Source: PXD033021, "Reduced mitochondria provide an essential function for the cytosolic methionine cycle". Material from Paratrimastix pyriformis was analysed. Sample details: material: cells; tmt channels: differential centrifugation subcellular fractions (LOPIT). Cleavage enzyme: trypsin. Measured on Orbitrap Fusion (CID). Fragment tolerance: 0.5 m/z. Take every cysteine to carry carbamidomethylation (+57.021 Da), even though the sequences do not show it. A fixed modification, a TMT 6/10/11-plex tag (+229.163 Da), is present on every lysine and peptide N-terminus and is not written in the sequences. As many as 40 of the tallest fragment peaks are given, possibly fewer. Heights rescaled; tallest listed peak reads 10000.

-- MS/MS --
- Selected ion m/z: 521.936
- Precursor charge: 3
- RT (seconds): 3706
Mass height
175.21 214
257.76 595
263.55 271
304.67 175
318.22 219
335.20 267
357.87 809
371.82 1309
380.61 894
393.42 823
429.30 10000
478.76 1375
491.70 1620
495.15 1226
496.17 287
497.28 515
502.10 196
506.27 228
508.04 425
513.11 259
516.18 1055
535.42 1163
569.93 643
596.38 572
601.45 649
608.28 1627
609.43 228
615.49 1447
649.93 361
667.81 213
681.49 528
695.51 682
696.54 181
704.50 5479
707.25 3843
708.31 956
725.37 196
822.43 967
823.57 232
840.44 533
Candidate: QRVEDVLCCR
P(correct): 99%
PTMs: only the fixed ones | Monoisotopic mass: 1562.7860 Da | Explained intensity: 67% | Bonds covered: 7 of 9 | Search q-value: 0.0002 | Source protein: DNA helicase (PAPYR_5678, A0ABQ8ULA4) | Location: 1301-1310
Matched peaks:
ion	m/z
y(1)	175.21
y(2)	335.20
y(3)	495.15
y(4)	608.28
y(5)	707.25
y(6)	822.43
b(2)²⁺	257.76
b(4)²⁺	371.82
b(5)²⁺	429.30
b(6)²⁺	478.76
b(7)²⁺	535.42
b(8)²⁺	615.49
b(9)²⁺	695.51
b(2)-NH3	497.28
b(3)-NH3	596.38
b(5)-NH3	840.44
precursor-H2O³⁺	516.18
y(3) 13C	496.17
y(4) 13C	609.43
y(5) 13C	708.31
y(6) 13C	823.57